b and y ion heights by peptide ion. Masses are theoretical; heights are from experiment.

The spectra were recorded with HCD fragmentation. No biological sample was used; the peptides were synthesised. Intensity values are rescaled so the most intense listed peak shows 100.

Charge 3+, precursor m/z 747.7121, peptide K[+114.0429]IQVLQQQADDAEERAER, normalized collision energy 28
175.119	3	y1
266.154	1	y4++
330.675	2	y5++
356.229	13	b2
430.715	6	y7++
484.288	9	b3
488.228	6	y8++
531.300	1	y4
545.742	2	y9++
581.260	3	y10++
583.356	6	b4
645.289	4	y11++
660.342	1	y5
696.440	4	b5
709.319	9	y12++
773.348	20	y13++
824.499	1	b6
829.890	40	y14++
860.422	5	y7
879.424	37	y15++
943.454	100	y16++
975.449	3	y8
999.996	15	y17++

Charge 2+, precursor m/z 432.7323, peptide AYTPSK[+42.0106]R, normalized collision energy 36
175.119	21	y1
235.108	26	b2
265.158	34	y4++
315.682	2	y5++
336.155	4	b3
345.224	7	y2
397.214	3	y6++
432.257	38	y3
529.309	100	y4
630.357	33	y5
793.420	1	y6

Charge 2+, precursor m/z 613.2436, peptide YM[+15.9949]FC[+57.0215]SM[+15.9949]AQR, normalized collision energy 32
175.119	18	y1
303.178	8	y2
311.106	61	b2
374.215	14	y3
384.660	3	y6++
458.174	9	b3
521.250	9	y4
531.712	6	y8++
608.282	30	y5
768.313	45	y6
915.381	100	y7
1062.417	6	y8

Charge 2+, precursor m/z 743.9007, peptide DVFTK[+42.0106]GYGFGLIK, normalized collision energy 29
147.113	11	y1
215.103	27	b2
260.197	11	y2
362.171	14	b3
373.281	3	y3
430.302	11	y4
463.219	7	b4
512.795	18	y9++
563.319	22	y10++
577.371	5	y5
633.324	3	b5
634.392	25	y6
636.853	31	y11++
690.346	4	b6
797.456	17	y7
853.409	1	b7
854.477	100	y8
910.430	1	b8
1024.583	42	y9
1125.630	38	y10
1272.699	16	y11

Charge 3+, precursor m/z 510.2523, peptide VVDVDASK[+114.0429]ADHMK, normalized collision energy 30
147.113	13	y1
199.144	22	b2
278.153	10	y2
314.171	9	b3
415.212	8	y3
422.211	4	y6++
465.727	4	y7++
501.245	15	y8++
558.759	43	y9++
601.276	17	y5
608.293	24	y10++
665.806	100	y11++
715.341	39	y12++
843.414	14	y6
930.446	23	y7
1001.483	15	y8
1116.510	28	y9

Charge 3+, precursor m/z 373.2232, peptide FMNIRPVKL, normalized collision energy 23
132.102	7	y1
260.197	7	y2
279.116	5	b2
306.713	2	y5++
331.676	3	b5++
363.255	4	y6++
393.159	2	b3
420.277	60	y7++
456.318	4	y4
485.797	100	y8++
612.419	5	y5
725.503	4	y6
858.465	2	b7

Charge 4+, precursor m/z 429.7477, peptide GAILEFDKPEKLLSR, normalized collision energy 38
129.066	15	b2
175.119	15	y1
242.150	4	b3
262.151	9	y2
308.711	1	y5++
375.235	20	y3
421.758	14	y7++
485.806	19	y8++
488.319	19	y4
543.319	6	y9++
616.414	18	y5
616.854	14	y10++
681.375	9	y11++
737.917	3	y12++
745.457	18	y6
842.509	100	y7
970.604	7	y8
1085.631	6	y9

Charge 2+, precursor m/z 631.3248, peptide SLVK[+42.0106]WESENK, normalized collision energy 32
147.113	6	y1
201.123	70	b2
261.156	19	y2
300.192	13	b3
390.198	4	y3
470.297	11	b4
477.230	33	y4
481.733	16	y7++
531.267	14	y8++
587.809	1	y9++
606.273	34	y5
656.377	3	b5
785.419	2	b6
792.352	100	y6
962.458	81	y7
1061.526	51	y8

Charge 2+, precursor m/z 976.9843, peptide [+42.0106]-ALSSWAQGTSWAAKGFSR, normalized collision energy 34
175.119	35	y1
227.139	83	b2
262.151	14	y2
314.171	41	b3
401.203	31	b4
409.219	9	y3
466.241	63	y4
587.282	17	b5
594.336	35	y5
648.328	9	y12++
658.320	25	b6
665.373	46	y6
683.847	23	y13++
736.410	37	y7
776.886	9	y14++
843.400	8	b8
922.489	20	y8
1009.521	34	y9
1110.569	23	y10
1167.591	100	y11
1295.649	62	y12
1366.686	78	y13
1552.766	16	y14

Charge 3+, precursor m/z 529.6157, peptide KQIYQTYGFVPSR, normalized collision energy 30
175.119	7	y1
180.106	10	y3++
229.640	1	y4++
262.151	2	y2
331.187	5	b5++
331.685	1	y6++
359.204	76	y3
370.245	7	b3
381.711	4	b6++
413.216	2	y7++
458.272	22	y4
533.308	10	b4
605.341	23	y5
661.367	12	b5
662.362	100	y6
729.872	3	y12++
762.414	25	b6
825.425	18	y7
925.478	2	b7
926.473	9	y8
982.499	8	b8
1129.568	7	b9

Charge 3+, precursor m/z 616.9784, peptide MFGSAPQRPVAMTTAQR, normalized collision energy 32
175.119	4	y1
279.116	7	b2
336.138	3	b3
475.262	1	y4
565.809	1	y10++
576.310	2	y5
678.364	40	y12++
707.350	2	y6
713.883	12	y13++
757.399	12	y14++
778.388	3	y7
785.910	100	y15++
859.444	33	y16++
974.509	6	y9

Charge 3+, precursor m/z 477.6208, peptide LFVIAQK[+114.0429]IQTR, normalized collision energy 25
175.119	5	y1
259.158	2	y4++
261.160	58	b2
276.167	12	y2
360.228	19	b3
380.227	6	y5++
404.225	29	y3
444.257	13	y6++
473.312	2	b4
479.775	67	y7++
517.309	31	y4
536.317	57	y8++
544.349	2	b5
585.851	100	y9++
659.385	31	y10++
672.408	1	b6
759.447	20	y5
887.506	13	y6
914.546	2	b7
958.543	31	y7
1071.627	4	y8

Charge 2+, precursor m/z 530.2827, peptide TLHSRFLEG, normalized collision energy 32
205.082	2	y2
215.139	15	b2
298.169	4	b5++
352.198	12	b3
371.703	14	b6++
423.217	100	y7++
428.245	7	b7++
479.759	7	y8++
492.767	8	b8++
595.331	4	b5
621.336	8	y5
708.367	61	y6
742.399	7	b6
845.426	70	y7
855.484	6	b7
958.510	3	y8